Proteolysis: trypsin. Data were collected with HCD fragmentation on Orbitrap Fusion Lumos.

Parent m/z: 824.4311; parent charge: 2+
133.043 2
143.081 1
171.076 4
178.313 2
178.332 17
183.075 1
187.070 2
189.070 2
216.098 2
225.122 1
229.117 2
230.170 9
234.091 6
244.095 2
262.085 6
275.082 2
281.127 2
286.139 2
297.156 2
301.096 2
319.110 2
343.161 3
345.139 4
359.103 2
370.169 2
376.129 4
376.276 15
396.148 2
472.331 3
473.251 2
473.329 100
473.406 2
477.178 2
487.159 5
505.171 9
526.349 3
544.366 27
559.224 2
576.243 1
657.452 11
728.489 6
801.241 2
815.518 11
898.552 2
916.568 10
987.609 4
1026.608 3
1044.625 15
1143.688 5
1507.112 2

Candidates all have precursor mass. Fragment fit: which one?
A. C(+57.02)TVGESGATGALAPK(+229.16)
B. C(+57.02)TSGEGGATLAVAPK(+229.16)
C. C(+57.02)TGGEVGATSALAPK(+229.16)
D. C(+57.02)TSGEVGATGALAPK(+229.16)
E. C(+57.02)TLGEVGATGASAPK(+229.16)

Choose C, C(+57.02)TGGEVGATSALAPK(+229.16). Counting the matched b and y ions gives 6 for A, 4 for B, 14 for C, 6 for D and 4 for E.

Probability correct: 0.99
Fragment annotation:
376.276	y1
473.329	y2
544.366	y3
657.452	y4
728.489	y5
815.518	y6
916.568	y7
987.609	y8
1044.625	y9
1143.688	y10
262.085	b2
319.110	b3
376.129	b4
505.171	b5
898.552	y7-H2O
1026.608	y9-H2O
301.096	b3-H2O
487.159	b5-H2O
133.043	a1
234.091	a2
477.178	a5
187.070	internal GE
216.098	internal TGG
229.117	internal EV
244.095	internal GGE
286.139	internal GEV
343.161	internal GGEV
345.139	internal TGGE
230.170	whole tag